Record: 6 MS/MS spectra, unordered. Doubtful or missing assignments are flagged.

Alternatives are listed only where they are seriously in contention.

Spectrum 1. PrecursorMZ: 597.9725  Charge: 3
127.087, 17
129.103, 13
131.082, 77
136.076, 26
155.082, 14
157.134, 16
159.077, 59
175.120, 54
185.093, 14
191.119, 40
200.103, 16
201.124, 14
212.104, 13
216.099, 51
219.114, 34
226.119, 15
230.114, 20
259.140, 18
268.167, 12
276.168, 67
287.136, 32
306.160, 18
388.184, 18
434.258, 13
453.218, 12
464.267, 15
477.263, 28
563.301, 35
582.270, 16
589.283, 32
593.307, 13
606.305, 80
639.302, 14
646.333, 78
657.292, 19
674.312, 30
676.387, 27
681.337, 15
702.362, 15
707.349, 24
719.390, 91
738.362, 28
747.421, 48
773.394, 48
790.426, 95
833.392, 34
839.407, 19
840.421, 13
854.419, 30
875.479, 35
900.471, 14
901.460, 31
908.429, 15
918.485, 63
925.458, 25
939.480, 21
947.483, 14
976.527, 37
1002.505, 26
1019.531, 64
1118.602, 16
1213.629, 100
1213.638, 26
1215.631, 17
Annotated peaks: 175.120 y1 | 306.160 y2 | 477.263 y3 | 606.305 y4 | 719.390 y5 | 790.426 y6 | 918.485 y7 | 1019.531 y8 | 1118.602 y9 | 159.077 b2 | 216.099 b3 | 287.136 b4 | 388.184 b5 | 674.312 b8 | 589.283 y4-NH3 | 702.362 y5-NH3 | 900.471 y7-H2O | 901.460 y7-NH3 | 657.292 b8-NH3 | 131.082 a2 | 259.140 a4 | 200.103 int(QA) | 201.124 int(VT) | 212.104 int(TQ-H2O) | 230.114 int(TQ)
Peptide: SAGATTANVTQAIEK[+43.0058]MR (high)

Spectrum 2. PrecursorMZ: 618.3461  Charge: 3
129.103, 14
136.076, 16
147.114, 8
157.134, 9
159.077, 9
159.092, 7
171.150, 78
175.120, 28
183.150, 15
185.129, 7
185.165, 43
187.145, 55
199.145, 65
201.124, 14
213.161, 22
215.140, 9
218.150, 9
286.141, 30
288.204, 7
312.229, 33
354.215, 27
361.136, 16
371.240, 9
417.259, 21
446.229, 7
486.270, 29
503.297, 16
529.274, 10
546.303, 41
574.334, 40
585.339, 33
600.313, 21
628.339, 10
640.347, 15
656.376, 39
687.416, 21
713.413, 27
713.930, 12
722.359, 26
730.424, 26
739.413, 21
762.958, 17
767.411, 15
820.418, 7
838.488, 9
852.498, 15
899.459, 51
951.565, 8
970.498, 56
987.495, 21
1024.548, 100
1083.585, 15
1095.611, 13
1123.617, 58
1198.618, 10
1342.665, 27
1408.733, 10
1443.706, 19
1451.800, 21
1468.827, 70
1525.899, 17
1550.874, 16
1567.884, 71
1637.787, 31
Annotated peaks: 175.120 y1 | 417.259 y3 | 546.303 y4 | 730.424 y6 | 1468.827 y13 | 286.141 b3 | 628.339 b6 | 838.488 b8 | 1024.548 b10 | 1123.617 b11 | 529.274 y4-NH3 | 600.313 y5-NH3 | 1451.800 y13-NH3 | 1550.874 y14-NH3 | 1095.611 a11
Peptide: GDLVSRPIGEVLAEAK[+43.0058]R (high)

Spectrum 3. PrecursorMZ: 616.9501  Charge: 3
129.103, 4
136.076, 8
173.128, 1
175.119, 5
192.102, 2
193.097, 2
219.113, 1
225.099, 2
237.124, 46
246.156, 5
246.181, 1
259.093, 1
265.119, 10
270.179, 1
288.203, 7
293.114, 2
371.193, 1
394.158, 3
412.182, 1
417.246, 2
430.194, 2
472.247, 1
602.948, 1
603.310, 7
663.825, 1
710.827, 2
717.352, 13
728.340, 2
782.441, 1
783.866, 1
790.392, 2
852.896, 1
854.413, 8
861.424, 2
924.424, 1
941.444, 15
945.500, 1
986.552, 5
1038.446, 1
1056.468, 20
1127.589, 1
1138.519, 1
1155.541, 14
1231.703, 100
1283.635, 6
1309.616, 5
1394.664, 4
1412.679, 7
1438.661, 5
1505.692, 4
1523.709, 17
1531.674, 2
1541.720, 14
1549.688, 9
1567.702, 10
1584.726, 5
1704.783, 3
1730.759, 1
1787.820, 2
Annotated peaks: 175.119 y1 | 288.203 y2 | 417.246 y3 | 603.310 y5 | 717.352 y6 | 854.413 y7 | 941.444 y8 | 1056.468 y9 | 1155.541 y10 | 663.825 y11++ | 728.340 y12++ | 1584.726 y13 | 265.119 b2 | 394.158 b3 | 924.424 y8-NH3 | 1138.519 y10-NH3 | 1309.616 y11-NH3 | 1438.661 y12-NH3 | 1567.702 y13-NH3 | 783.866 y13-H2O++ | 1730.759 y14-NH3 | 237.124 a2 | 225.099 int(SH) | 259.093 int(EE) | 293.114 int(YE) | 412.182 int(EEK[+43.0058]-H2O) | 430.194 int(EEK[+43.0058]) | 136.076 imm Y
Peptide: TYEEK[+43.0058]VDSHNGEELR (high)

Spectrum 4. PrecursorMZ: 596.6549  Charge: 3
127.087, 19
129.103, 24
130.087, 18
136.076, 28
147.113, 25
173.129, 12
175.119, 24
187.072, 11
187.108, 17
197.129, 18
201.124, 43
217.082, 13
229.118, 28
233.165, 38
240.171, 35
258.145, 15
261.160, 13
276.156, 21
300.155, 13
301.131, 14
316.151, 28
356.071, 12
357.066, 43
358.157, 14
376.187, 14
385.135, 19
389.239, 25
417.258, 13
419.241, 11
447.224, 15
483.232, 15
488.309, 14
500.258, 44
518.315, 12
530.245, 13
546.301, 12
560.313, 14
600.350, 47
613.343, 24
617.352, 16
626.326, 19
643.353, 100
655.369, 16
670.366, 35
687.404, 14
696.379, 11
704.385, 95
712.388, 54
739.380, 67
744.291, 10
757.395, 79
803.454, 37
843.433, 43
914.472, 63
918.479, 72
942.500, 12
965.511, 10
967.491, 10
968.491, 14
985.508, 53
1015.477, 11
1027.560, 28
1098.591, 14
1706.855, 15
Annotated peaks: 147.113 y1 | 276.156 y2 | 389.239 y3 | 488.309 y4 | 617.352 y5 | 704.385 y6 | 803.454 y7 | 918.479 y8 | 500.258 b4 | 613.343 b5 | 670.366 b6 | 757.395 b7 | 985.508 b9 | 129.103 y1-H2O | 130.087 y1-NH3 | 258.145 y2-H2O | 483.232 b4-NH3 | 739.380 b7-H2O | 967.491 b9-H2O | 316.151 int(SLD)
Peptide: RGK[+43.0058]DLGSLDVSEVIEK (high)

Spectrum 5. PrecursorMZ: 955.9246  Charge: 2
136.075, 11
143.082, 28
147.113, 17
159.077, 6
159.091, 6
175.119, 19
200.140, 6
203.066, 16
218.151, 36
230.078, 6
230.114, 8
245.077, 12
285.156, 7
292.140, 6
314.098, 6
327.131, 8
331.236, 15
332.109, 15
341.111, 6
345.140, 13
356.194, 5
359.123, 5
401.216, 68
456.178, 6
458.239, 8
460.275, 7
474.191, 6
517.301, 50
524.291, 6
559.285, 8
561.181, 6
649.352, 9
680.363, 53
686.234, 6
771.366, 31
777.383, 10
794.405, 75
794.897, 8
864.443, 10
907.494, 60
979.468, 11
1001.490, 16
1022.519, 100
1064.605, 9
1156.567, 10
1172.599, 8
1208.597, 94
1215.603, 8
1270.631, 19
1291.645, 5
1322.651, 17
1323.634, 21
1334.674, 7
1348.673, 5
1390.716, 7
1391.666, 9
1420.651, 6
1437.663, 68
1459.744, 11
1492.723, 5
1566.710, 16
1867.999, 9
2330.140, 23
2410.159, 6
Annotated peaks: 147.113 y1 | 218.151 y2 | 331.236 y3 | 460.275 y4 | 517.301 y5 | 680.363 y6 | 794.405 y7 | 907.494 y8 | 1022.519 y9 | 1208.597 y10 | 1323.634 y11 | 1437.663 y12 | 1566.710 y13 | 143.082 b2 | 230.114 b3 | 345.140 b4 | 474.191 b5 | 200.140 y2-H2O | 777.383 y7-NH3 | 1420.651 y12-NH3 | 327.131 b4-H2O | 456.178 b5-H2O | 686.234 b7-NH3 | 159.077 int(AS) | 203.066 int(SD) | 230.078 int(NN[+0.9840]) | 245.077 int(DE) | 314.098 int(SDE-H2O) | 332.109 int(SDE) | 341.111 int(DEN-H2O) | 359.123 int(DEN) | 136.075 imm Y | 159.091 imm W
Peptide: AASDENN[+0.9840]WDLNYGEIAK (moderate); AASDEN[+0.9840]NWDLNYGEIAK (very low)
The doubt is over which residue is modified.

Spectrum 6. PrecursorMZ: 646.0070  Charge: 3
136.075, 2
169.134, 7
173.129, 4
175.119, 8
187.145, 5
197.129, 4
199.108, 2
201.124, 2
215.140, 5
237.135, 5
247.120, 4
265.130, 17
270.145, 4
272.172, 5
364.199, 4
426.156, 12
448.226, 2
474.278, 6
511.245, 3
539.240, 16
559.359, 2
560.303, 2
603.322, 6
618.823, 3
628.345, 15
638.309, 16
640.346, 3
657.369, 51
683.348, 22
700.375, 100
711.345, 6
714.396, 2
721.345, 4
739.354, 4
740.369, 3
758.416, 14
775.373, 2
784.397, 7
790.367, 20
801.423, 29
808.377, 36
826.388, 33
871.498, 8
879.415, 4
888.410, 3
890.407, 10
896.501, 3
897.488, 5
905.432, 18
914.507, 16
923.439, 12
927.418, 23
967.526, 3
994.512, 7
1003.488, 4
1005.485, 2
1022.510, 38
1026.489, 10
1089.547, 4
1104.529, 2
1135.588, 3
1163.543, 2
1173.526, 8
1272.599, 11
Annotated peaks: 175.119 y1 | 474.278 y3 | 603.322 y4 | 700.375 y5 | 801.423 y6 | 914.507 y7 | 426.156 b3 | 539.240 b4 | 638.309 b5 | 739.354 b6 | 826.388 b7 | 923.439 b8 | 1022.510 b9 | 1135.588 b10 | 618.823 b11++ | 683.348 y5-NH3 | 784.397 y6-NH3 | 896.501 y7-H2O | 897.488 y7-NH3 | 721.345 b6-H2O | 808.377 b7-H2O | 905.432 b8-H2O | 1005.485 b9-NH3 | 511.245 a4 | 994.512 a9 | 169.134 int(PV-CO) | 173.129 int(VT-CO) | 187.145 int(LT-CO) | 197.129 int(PV) | 199.108 int(TP) | 201.124 int(VT) | 215.140 int(LT) | 740.369 b6 M+1
Peptide: C[+57.0215]QHIVTSPVLTPEQK[+43.0058]R (high)

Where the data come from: The specimen is from Enterobacter cloacae. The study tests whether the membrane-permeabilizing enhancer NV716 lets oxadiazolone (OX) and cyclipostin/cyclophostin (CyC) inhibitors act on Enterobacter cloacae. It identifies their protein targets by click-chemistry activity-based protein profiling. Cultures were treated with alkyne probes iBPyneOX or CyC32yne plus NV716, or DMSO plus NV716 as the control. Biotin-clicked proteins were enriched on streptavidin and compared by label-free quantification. Cells treated overnight with probe plus NV716 were bead-lysed, clicked to desthiobiotin-PEG3-azide and enriched on streptavidin. Proteins ran briefly into a NuPAGE gel and were trypsin digested. LC-MS/MS ran on a Q Exactive Plus with HCD, label-free quantification. Digestion: trypsin. For these measurements the instrument was Q Exactive Plus. Fragment peaks have been charge-reduced to 1+ wherever their charge could be determined.